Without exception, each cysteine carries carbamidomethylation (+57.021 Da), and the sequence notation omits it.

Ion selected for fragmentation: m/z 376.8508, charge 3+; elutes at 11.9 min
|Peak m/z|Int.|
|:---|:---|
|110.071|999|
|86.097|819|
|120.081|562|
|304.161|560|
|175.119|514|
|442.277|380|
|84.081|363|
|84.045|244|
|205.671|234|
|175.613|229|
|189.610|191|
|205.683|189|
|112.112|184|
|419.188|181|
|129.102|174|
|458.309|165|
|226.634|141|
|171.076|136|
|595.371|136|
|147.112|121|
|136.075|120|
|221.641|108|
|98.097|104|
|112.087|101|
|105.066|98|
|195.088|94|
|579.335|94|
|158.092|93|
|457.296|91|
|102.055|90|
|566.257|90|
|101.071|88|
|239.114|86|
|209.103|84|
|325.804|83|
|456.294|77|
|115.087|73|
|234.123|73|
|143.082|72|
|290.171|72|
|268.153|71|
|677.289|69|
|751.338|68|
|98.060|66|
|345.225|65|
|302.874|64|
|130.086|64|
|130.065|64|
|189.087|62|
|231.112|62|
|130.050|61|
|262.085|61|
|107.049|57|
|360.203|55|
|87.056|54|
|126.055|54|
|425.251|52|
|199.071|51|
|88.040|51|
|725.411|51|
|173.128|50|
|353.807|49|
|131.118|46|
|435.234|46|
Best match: [Delta:H(2)C(2)]-ITHGQFDER
Est. probability: 0.85
Modified residues: an acetaldehyde adduct on the N-terminus; Explained intensity: 53%; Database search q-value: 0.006; Organism: Mus musculus; Precursor neutral mass: 1127.531 Da; Residues whose order the peaks leave open: I1-H3
Matched peaks:
- imm H, 110.07
- imm L/I, 86.10
- imm F, 120.08
- y2, 304.16
- y1, 175.12
- imm E-H2O, 84.05
- b3++, 189.61
- a1, 112.11
- y3, 419.19
- imm R-NH3, 112.09
- int(HG), 195.09
- y1-NH3, 158.09
- imm E, 102.06
- y4, 566.26
- imm Q, 101.07
- int(TH), 239.11
- y5-NH3, 677.29
- y6, 751.34
- b3-H2O, 360.20
- imm D, 88.04
- b4, 435.23

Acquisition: Sample species: Mus musculus. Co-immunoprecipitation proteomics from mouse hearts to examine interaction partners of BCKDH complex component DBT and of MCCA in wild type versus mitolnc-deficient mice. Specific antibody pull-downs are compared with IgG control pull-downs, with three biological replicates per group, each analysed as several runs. Recorded for this sample: genotype: wild type; treatment: IgG control pull-down. Protease used: trypsin. Acquired on Q Exactive with HCD.